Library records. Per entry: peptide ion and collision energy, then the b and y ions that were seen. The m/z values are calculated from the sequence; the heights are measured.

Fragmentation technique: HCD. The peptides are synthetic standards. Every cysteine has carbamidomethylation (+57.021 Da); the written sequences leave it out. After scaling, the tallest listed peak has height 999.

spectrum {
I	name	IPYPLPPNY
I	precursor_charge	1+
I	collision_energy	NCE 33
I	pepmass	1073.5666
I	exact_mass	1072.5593
mass/charge	Intensity	annotation
211.14	90	b2
296.12	20	y2
374.21	60	b3
393.18	140	y3
471.26	120	b4
490.23	999	y4
584.34	50	b5
700.37	30	y6
863.43	10	y7
}

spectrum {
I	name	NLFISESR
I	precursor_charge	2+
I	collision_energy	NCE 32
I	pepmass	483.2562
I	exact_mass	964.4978
mass/charge	Intensity	annotation
175.12	40	y1
228.13	190	b2
262.15	170	y2
375.20	170	b3
391.19	30	y3
478.23	370	y4
591.31	509	y5
738.38	999	y6
851.46	20	y7
}

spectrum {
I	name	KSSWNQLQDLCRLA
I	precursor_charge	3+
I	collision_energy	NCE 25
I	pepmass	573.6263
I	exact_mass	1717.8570
mass/charge	Intensity	annotation
203.14	223	y2
245.13	106	b4^2+
302.15	74	b5^2+
316.68	106	y5^2+
359.24	128	y3
366.18	489	b6^2+
422.72	170	b7^2+
438.22	159	y7^2+
486.75	117	b8^2+
489.25	117	b4
494.77	138	y8^2+
519.27	595	y4
544.26	149	b9^2+
603.29	117	b5
632.35	319	y5
731.35	786	b6
747.38	999	y6
758.87	202	b12^2+
815.41	128	b13^2+
844.43	383	b7
875.44	776	y7
1087.52	85	b9
}

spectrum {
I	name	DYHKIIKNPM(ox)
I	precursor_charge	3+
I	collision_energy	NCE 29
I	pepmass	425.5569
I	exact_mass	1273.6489
mass/charge	Intensity	annotation
166.05	300	y1
263.11	819	y2
272.63	30	b4^2+
279.10	70	b2
309.67	90	y5^2+
329.17	180	b5^2+
366.21	210	y6^2+
377.15	150	y3
385.71	100	b6^2+
416.16	220	b3
430.26	150	y7^2+
449.76	120	b7^2+
498.79	999	y8^2+
505.24	559	y4
506.78	320	b8^2+
544.25	240	b4
555.31	110	b9^2+
580.32	60	y9^2+
618.33	440	y5
657.34	170	b5
731.41	140	y6
770.42	40	b6
859.51	30	y7
}

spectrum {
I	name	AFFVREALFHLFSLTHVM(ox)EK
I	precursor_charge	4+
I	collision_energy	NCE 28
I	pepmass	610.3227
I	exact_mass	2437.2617
mass/charge	Intensity	annotation
147.11	10	y1
219.11	20	b2
330.16	30	y5^2+
380.69	10	y6^2+
423.19	10	y3
453.24	30	y11^3+
502.26	20	y12^3+
522.26	30	y4
554.28	40	y9^2+
609.82	50	b10^2+
610.82	999	y10^2+
659.32	30	y5
666.37	30	b11^2+
679.35	40	y11^2+
740.73	80	y18^3+
760.37	20	y6
783.42	10	b13^2+
789.75	10	y19^3+
821.43	10	b7
890.48	10	b15^2+
934.51	30	b8
960.48	10	y8
1081.58	40	b9
1107.55	10	y9
}

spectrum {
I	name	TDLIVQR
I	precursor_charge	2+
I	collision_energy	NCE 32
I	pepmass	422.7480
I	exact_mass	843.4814
mass/charge	Intensity	annotation
175.12	739	y1
217.08	529	b2
303.18	140	y2
330.17	140	b3
402.25	999	y3
515.33	829	y4
628.41	749	y5
743.44	220	y6
}

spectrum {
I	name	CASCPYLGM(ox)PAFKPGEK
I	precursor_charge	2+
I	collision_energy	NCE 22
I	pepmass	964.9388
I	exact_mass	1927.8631
mass/charge	Intensity	annotation
232.08	180	b2
319.11	150	b3
430.23	999	y4
479.14	420	b4
558.32	300	y5
705.39	120	y6
725.87	140	y13^2+
739.25	140	b6
805.89	290	y14^2+
849.40	320	y15^2+
852.34	210	b7
873.48	529	y8
891.89	130	b16^2+
1056.39	300	b9
1077.54	579	y10
1190.62	110	y11
1450.74	569	y13
1499.65	230	b13
}

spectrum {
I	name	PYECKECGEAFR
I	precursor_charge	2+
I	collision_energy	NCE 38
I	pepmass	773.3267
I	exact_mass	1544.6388
mass/charge	Intensity	annotation
175.12	380	y1
261.12	559	b2
322.19	110	y2
390.17	320	b3
393.22	320	y3
498.73	120	y8^2+
522.27	50	y4
550.20	70	b4
578.75	180	y9^2+
579.29	290	y5
643.27	60	y10^2+
678.29	40	b5
724.80	110	y11^2+
739.32	809	y6
807.33	20	b6
868.36	999	y7
996.46	559	y8
1156.49	709	y9
1285.53	599	y10
1448.59	220	y11
}

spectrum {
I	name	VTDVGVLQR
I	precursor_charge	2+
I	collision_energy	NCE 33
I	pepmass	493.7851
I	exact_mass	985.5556
mass/charge	Intensity	annotation
175.12	300	y1
201.12	190	b2
303.18	50	y2
316.15	240	b3
416.26	190	y3
472.24	30	b5
515.33	100	y4
572.35	949	y5
671.42	500	y6
786.45	999	y7
887.49	360	y8
}

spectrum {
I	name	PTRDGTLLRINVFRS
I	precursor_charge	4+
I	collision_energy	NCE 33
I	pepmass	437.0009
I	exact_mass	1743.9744
mass/charge	Intensity	annotation
106.05	70	y1
178.11	10	b3^2+
199.11	20	b2
235.62	30	b4^2+
314.66	20	b6^2+
409.22	50	y3
413.24	10	b11^3+
446.26	30	y7^2+
502.80	220	y8^2+
505.79	10	b9^2+
516.30	80	y13^3+
527.26	20	b5
549.98	999	y14^3+
559.35	150	y9^2+
609.87	20	y10^2+
619.35	30	b11^2+
622.33	50	y5
628.30	40	b6
638.38	70	y11^2+
695.89	40	y12^2+
735.41	30	y6
741.39	20	b7
}

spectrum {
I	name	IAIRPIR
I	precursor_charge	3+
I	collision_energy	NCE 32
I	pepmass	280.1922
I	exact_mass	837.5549
mass/charge	Intensity	annotation
175.12	849	y1
185.13	100	b2
271.18	90	y4^2+
288.20	90	y2
327.72	110	y5^2+
363.24	799	y6^2+
385.26	999	y3
551.37	60	b5
}

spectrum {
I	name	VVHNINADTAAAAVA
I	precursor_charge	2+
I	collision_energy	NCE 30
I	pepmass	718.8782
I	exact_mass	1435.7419
mass/charge	Intensity	annotation
260.16	70	y3
331.20	20	y4
336.20	30	b3
432.22	30	b8^2+
450.25	50	b4
482.75	370	b9^2+
518.26	819	b10^2+
553.78	999	b11^2+
563.33	70	b5
589.30	350	b12^2+
677.37	40	b6
748.41	70	b7
863.44	80	b8
964.48	80	b9
1035.52	140	b10
1106.56	190	b11
1177.60	430	b12
}

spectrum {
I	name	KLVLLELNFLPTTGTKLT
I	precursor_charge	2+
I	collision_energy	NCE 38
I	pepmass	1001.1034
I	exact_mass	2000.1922
mass/charge	Intensity	annotation
242.19	411	b2
341.25	617	b3
361.24	382	y3
454.34	705	b4
462.29	59	y4
519.31	118	y5
535.83	29	b9^2+
567.42	411	b5
620.36	176	y6
696.47	294	b6
721.41	59	y7
809.55	206	b7
818.46	999	y8
923.59	235	b8
931.55	176	y9
1070.66	294	b9
1078.61	59	y10
1183.74	206	b10
1192.66	59	y11
1305.74	59	y12
}

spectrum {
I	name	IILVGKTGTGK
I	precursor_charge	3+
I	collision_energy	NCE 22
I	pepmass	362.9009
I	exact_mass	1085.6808
mass/charge	Intensity	annotation
147.11	10	y1
227.18	270	b2
324.69	110	y7^2+
340.26	20	b3
362.20	30	y4
374.22	290	y8^2+
430.76	999	y9^2+
463.25	70	y5
487.31	270	y10^2+
591.35	20	y6
648.37	480	y7
747.44	150	y8
}